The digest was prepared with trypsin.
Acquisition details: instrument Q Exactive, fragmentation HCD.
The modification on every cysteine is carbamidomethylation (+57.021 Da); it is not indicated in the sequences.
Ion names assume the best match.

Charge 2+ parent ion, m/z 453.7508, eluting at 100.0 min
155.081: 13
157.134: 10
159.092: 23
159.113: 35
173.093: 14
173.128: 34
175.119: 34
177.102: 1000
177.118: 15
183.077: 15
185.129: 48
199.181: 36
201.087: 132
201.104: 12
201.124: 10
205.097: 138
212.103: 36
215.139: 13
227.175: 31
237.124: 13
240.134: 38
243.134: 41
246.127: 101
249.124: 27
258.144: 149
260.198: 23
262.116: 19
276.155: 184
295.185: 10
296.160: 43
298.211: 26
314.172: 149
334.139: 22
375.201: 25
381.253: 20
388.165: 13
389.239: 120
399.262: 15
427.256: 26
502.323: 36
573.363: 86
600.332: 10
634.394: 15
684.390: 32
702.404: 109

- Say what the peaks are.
  276.16 y(2), 389.24 y(3), 502.32 y(4), 573.36 y(5), 702.40 y(6), 205.10 b(2), 334.14 b(3), 258.14 y(2)-H2O, 684.39 y(6)-H2O, 177.10 a(2), 157.13 int AL-CO, 173.09 int EA-CO, 183.08 int EA-H2O, 185.13 int AL, 199.18 int LI-CO, 201.09 int EA, 215.14 int IE-CO, 227.18 int LI, 243.13 int IE, 296.16 int EAL-H2O, 298.21 int ALI, 314.17 int EAL, 427.26 int EALI

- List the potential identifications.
  GFEALIEK
Reliability: 99%

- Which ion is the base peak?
  At m/z 177.102: a(2), corresponding to the first 2 residues (GF), charge 1+, minus CO.

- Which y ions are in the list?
  y2, y3, y4, y5 and y6.